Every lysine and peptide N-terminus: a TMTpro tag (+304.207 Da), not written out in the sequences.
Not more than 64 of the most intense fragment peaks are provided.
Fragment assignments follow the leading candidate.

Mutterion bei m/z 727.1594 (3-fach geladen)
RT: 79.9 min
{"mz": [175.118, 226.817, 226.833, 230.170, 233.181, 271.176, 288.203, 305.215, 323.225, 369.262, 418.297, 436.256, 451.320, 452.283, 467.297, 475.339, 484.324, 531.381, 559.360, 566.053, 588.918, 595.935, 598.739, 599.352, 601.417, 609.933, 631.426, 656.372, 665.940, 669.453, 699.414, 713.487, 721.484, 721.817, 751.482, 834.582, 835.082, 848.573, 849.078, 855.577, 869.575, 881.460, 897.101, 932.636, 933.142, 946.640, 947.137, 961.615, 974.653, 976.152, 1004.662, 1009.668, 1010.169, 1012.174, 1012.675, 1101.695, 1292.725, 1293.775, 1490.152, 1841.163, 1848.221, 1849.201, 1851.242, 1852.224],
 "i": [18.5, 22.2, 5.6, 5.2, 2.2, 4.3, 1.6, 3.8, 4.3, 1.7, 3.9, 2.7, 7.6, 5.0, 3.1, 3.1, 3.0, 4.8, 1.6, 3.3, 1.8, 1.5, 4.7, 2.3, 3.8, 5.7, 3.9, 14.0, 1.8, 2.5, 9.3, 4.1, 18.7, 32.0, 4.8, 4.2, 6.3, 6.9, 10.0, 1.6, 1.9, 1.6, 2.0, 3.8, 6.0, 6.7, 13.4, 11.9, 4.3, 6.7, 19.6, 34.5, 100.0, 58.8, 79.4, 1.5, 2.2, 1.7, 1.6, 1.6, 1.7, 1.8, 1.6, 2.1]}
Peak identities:
175.12  y1 +R
288.20  y2 +I
484.32  y4 +PV
751.48  y7 +PGL
961.62  y9 +PL
559.36  y10++ +R
369.26  b1++ +K
475.34  b3++ +IV
609.93  b5++ +IR
848.57  b10++
897.10  b11++ +P
946.64  b12++ +V
271.18  y2-NH3
467.30  y4-NH3
932.64  b3-NH3
601.42  b5-NH3++
721.48  prec-NH3+++
305.22  tag ion
721.82  prec-NH3+++ isotope
849.08  b10++ isotope
947.14  b12++ isotope
Rank 1: KIVIRPLPGLPVIR (secure)
Modified residues: only the fixed ones; Elemental formula: C91[13C]14H185N23[15N]4O21; Theoretical neutral mass: 2178.4589 Da; Mass error: -1.2 ppm; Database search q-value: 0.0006; Observed mass: 2178.456 Da; Order not fixed by the main ion series: I2-V3, P6-L7, P8-L10

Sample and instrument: Protease used: trypsin. Acquisition was done on Orbitrap Fusion Lumos.